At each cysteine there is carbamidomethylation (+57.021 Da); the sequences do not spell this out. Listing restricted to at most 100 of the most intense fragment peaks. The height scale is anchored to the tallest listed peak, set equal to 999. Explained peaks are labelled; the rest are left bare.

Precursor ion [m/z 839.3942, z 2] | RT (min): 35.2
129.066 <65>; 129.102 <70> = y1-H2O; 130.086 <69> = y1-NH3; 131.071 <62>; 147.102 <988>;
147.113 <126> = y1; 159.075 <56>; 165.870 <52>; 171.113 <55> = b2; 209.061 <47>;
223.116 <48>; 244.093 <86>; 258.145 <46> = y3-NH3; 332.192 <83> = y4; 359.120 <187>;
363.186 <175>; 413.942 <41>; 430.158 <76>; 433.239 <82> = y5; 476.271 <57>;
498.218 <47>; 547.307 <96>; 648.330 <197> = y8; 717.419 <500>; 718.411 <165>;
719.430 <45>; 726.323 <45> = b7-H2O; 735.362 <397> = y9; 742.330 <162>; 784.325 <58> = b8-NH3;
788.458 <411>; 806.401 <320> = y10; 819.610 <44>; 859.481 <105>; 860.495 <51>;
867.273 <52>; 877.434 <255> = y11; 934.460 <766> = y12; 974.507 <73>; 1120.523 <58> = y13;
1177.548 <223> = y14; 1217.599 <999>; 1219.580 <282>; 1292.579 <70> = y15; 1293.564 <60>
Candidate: LGTNDGWGAASGGTTGGAK
Match probability: 0.99
Lower-ranked matches: nothing close
Modified residues: none | Bonds covered: 12 of 18 | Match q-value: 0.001 | Observed mass: 1676.774 Da

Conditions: The specimen is from Bacillus amyloliquefaciens. Sample details: strain: Ba168 (CGMCC 6462); material: culture supernatant proteins; medium: inorganic nitrogen medium (glucose, ammonium sulfate); time: 72 h; extract: ammonium sulfate precipitate, tryptic digest. Enzymatic digestion was performed using trypsin. For these measurements the instrument was Q Exactive.